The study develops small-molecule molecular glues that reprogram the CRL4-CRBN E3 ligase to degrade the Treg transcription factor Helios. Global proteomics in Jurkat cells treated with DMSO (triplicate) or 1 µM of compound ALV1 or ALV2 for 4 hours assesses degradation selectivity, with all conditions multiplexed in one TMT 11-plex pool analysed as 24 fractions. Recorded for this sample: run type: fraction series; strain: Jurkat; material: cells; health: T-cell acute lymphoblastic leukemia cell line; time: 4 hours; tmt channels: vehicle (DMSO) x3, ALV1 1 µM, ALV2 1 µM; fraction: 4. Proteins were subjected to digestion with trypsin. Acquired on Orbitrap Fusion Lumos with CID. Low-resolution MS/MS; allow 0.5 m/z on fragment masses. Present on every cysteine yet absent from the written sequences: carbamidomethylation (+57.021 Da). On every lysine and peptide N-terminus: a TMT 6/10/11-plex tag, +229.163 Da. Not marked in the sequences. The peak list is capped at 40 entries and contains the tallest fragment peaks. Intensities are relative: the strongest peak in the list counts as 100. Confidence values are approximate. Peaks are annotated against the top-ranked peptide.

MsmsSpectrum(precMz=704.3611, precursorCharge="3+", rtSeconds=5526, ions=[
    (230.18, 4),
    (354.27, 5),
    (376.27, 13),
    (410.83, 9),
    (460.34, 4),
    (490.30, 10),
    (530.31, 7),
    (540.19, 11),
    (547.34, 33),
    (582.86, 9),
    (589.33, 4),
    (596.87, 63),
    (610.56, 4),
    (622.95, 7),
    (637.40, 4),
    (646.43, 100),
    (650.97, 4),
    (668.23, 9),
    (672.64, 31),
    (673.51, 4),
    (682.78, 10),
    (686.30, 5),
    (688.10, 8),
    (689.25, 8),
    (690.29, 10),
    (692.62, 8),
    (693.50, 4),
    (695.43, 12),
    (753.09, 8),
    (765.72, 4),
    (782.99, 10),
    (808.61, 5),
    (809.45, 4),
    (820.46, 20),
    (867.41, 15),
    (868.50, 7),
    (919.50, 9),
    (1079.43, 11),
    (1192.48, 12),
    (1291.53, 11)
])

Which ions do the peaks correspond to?
376.27  y1
490.30  y2
547.34  y3
354.27  y4(2+)
820.46  y5
410.83  y5(2+)
919.50  y6
460.34  y6(2+)
622.95  y9(2+)
867.41  b5
1079.43  b7
540.19  b7(2+)
1192.48  b8
596.87  b8(2+)
1291.53  b9
646.43  b9(2+)
782.99  b11(2+)
530.31  y3-NH3
690.29  y4-NH3
637.40  b9-H2O(2+)

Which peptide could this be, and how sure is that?
AYCENPDIVLCGNK
Confidence: firm, 99%

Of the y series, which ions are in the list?
y1, y2, y3, y4, y5, y6 and y9.

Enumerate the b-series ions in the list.
b5, b7, b8, b9 and b11.

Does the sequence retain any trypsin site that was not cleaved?
None.